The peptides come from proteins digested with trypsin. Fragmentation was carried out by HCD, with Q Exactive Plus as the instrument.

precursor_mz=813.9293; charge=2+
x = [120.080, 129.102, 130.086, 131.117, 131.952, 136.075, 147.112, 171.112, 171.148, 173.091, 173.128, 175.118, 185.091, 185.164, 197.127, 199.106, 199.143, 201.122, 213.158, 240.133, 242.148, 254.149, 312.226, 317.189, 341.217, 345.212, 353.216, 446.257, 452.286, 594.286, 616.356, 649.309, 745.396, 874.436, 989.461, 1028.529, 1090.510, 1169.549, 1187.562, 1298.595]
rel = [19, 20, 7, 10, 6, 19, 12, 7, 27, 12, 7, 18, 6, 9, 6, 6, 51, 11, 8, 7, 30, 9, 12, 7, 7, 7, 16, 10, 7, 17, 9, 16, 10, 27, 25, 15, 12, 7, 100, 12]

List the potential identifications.
VVIQPTN[+0.9840]EEWIAAR [very high, 99%]

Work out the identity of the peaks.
{"internal PT-CO": 171.112, "a2+": 171.148, "y1+": 175.118, "internal VI-CO": 185.164, "internal PT": 199.106, "b2+": 199.143, "internal VI": 213.158, "internal IQ": 242.148, "b3+": 312.226, "y3+": 317.189, "internal VIQ": 341.217, "y10++": 594.286, "y5+": 616.356, "y11-H2O++": 649.309, "y6+": 745.396, "y7+": 874.436, "y8+": 989.461, "y9+": 1090.510, "y10-H2O+": 1169.549, "y10+": 1187.562, "y11-NH3+": 1298.595}

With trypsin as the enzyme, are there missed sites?
The peptide contains none.

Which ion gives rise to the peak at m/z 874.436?
mz=874.436; ion=y7+; description=the last 7 residues (EEWIAAR), charge 1+

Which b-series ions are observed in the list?
b2 and b3.